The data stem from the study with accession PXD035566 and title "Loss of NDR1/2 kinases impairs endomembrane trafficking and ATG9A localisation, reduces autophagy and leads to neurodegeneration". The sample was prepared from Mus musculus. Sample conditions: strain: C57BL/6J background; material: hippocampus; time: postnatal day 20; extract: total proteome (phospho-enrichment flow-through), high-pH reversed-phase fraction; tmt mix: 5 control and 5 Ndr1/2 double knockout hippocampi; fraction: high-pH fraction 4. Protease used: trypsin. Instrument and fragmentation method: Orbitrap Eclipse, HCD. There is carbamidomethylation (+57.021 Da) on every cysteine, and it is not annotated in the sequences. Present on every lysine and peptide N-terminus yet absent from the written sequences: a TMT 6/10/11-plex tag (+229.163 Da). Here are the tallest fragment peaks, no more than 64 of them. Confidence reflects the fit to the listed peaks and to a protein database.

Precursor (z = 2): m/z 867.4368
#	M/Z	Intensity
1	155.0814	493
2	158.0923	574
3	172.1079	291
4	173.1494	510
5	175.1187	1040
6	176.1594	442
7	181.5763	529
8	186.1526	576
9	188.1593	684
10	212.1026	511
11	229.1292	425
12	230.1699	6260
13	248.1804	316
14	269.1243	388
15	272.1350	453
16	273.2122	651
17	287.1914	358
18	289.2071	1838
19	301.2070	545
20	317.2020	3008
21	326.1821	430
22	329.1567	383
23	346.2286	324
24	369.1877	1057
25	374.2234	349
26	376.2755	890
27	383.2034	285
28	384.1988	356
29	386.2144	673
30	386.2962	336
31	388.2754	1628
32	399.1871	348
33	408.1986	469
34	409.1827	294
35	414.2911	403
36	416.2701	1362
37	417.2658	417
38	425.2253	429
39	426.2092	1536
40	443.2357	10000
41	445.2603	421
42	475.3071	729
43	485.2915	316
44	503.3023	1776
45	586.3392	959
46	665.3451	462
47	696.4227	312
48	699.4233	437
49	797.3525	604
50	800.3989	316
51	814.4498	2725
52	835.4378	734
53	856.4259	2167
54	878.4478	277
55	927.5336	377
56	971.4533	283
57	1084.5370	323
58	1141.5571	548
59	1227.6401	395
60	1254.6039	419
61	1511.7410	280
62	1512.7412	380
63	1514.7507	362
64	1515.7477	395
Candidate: SVSM(ox)LDLQGDGPGGR
Confidence: confident, 99%
Alternative assignments: none close
PTMs: oxidation on M4
Elemental formula: C68[13C]4H121N20[15N]O26S
Explained intensity: 74%
Backbone bonds with an ion: 9 of 14
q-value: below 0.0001
Protein: Ras/Rap GTPase-activating protein SynGAP (Syngap1, F6SEU4)
Species: Mus musculus
Observed mass: 1732.859 Da
Order taken from the database: L7-D10, P12-G14
Matched peaks:
443.2357 → y5
230.1699 → whole tag
317.2020 → b1
814.4498 → b6-CH4SO
856.4259 → y9
289.2071 → a1
503.3023 → b3
388.2754 → a2
426.2092 → y5-NH3
416.2701 → b2
369.1877 → y4-NH3
175.1187 → y1
586.3392 → b4-CH4SO
835.4378 → p-CH4SO++
475.3071 → a3
386.2144 → y4
158.0923 → y1-NH3
212.1026 → GPG internal
155.0814 → GP internal
272.1350 → y3-NH3
699.4233 → b5-CH4SO
1254.6039 → y13-CH4SO
1227.6401 → b10-CH4SO
269.1243 → GPGG internal
927.5336 → b7-CH4SO
1084.5370 → y11
485.2915 → b3-H2O
971.4533 → y10
878.4478 → b6